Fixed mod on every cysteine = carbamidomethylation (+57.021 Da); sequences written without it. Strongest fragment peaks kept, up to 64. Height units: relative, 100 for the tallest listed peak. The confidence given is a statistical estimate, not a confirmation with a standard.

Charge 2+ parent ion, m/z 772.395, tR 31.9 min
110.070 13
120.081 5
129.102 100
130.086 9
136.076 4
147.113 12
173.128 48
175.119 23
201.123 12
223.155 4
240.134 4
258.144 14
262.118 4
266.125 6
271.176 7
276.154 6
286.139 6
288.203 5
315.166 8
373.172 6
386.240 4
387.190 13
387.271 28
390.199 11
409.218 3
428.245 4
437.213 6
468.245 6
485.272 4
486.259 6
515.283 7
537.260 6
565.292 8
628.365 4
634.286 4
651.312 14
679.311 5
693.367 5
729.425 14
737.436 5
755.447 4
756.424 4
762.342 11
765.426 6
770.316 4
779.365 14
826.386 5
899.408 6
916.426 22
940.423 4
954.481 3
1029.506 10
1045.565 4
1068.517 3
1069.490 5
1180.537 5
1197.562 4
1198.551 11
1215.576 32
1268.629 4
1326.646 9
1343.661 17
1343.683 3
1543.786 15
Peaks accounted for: y1 = 147.113, y2 = 276.154, y3 = 390.199, y4 = 537.260, y5 = 651.312, y6 = 779.365, y7 = 916.426, y8 = 1029.506, y10 = 1215.576, y11 = 1343.661, b2 = 201.123, b4 = 386.240, b5 = 515.283, b6 = 628.365, b7 = 765.426, b11 = 1268.629, y1-H2O = 129.102, y1-NH3 = 130.086, y2-H2O = 258.144, y3-NH3 = 373.172, y5-NH3 = 634.286, y6-NH3 = 762.342, y7-NH3 = 899.408, y10-H2O = 1197.562, y10-NH3 = 1198.551, y11-NH3 = 1326.646, a2 = 173.128, precursor = 1543.786, internal NF = 262.118, internal HQ = 266.125, internal KGE = 315.166, internal GELH = 437.213, imm(H) = 110.070, imm(F) = 120.081
Putative peptide: SLKGELHQNFNEK
Confidence: 0.99
Formula: C67H106N20O22
Backbone bonds with an ion: 11 of 12
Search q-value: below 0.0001
Order not fixed by the main ion series: S1-L2

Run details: Derived from Schistosoma mansoni. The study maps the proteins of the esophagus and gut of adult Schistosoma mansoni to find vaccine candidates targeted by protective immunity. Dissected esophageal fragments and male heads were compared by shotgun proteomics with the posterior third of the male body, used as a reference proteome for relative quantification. Protein digestion was performed with trypsin.